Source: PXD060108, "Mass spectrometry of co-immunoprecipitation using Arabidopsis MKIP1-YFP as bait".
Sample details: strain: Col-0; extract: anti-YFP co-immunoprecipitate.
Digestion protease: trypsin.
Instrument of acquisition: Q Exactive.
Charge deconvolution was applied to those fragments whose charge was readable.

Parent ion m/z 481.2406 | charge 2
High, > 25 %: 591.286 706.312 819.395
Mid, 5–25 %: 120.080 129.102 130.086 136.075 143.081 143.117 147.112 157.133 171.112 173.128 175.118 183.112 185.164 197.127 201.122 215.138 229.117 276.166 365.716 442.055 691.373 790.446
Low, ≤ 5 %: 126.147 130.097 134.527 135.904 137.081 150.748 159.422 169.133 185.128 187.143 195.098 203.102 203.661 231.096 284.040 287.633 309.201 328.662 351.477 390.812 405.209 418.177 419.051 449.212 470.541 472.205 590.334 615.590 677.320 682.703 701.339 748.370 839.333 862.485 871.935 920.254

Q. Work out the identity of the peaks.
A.
175.118  y1 +R
276.166  y2 +T
405.209  y3 +E
591.286  y4 +W
706.312  y5 +D
819.395  y6 +L
143.081  b2 +AA
287.633  y4-NH3 2+
157.133  int AL-CO
185.128  int AL
201.122  int LD-CO
203.102  int ET-CO
229.117  int LD
231.096  int ET

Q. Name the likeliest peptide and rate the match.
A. AALDWETR, 0.99

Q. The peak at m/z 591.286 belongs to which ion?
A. The ion y4 accounts for m/z 591.286: the last 4 residues (WETR), charge 1+.

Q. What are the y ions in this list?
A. y1, y2, y3, y4, y5 and y6.